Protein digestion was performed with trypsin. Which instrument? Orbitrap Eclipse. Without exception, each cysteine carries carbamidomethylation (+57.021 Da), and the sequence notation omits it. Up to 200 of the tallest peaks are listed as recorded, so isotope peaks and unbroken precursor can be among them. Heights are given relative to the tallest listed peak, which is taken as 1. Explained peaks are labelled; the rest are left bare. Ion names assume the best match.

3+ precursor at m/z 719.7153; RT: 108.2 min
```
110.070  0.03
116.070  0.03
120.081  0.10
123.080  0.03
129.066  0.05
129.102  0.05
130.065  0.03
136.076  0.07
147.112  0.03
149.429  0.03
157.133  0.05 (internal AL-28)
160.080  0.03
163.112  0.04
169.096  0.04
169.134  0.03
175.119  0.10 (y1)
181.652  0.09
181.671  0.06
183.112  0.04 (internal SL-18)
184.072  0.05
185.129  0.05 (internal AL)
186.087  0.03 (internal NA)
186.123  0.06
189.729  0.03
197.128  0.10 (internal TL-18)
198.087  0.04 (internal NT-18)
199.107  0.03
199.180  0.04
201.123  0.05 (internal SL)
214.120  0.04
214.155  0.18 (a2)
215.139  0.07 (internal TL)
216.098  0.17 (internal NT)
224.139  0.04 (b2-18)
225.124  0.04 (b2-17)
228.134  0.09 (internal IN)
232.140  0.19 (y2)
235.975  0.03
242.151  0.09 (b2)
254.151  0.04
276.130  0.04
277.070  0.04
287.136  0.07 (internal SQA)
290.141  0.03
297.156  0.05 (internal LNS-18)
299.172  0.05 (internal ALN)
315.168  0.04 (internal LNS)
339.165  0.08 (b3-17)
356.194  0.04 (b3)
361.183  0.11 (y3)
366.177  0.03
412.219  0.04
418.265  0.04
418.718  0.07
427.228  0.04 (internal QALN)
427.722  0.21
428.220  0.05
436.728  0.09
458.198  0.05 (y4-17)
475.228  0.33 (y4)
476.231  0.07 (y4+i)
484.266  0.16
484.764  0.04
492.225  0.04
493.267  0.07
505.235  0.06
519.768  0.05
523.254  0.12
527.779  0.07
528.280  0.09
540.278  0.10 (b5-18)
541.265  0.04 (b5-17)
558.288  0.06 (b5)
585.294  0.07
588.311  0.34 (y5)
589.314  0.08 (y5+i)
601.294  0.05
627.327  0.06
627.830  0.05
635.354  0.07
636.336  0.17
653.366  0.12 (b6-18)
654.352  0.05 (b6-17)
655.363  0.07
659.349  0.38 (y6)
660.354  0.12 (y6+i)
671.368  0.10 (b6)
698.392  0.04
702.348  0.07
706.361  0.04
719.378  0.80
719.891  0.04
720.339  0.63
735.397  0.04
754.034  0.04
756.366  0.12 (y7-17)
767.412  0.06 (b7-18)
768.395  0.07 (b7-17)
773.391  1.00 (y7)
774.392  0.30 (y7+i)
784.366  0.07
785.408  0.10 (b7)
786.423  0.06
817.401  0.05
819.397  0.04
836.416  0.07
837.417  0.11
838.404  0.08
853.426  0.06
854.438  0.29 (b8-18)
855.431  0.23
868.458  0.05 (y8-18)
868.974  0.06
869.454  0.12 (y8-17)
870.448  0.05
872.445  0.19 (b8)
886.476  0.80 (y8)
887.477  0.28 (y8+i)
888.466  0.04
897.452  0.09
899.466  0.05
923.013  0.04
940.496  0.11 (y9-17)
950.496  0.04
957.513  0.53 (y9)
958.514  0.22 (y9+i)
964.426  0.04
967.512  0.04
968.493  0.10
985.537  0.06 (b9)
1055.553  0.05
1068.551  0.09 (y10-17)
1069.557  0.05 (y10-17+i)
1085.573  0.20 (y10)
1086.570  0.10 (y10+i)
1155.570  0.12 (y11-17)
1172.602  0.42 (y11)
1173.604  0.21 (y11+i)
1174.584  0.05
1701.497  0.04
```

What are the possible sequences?
QINTTLNSLSQALNALNEGR, probability 99%

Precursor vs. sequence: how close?
Calc. m/z 719.7135, error +2.6 ppm.

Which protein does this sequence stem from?
Mce-family protein Mce1D (mce1D, O07416), residues 187 to 206.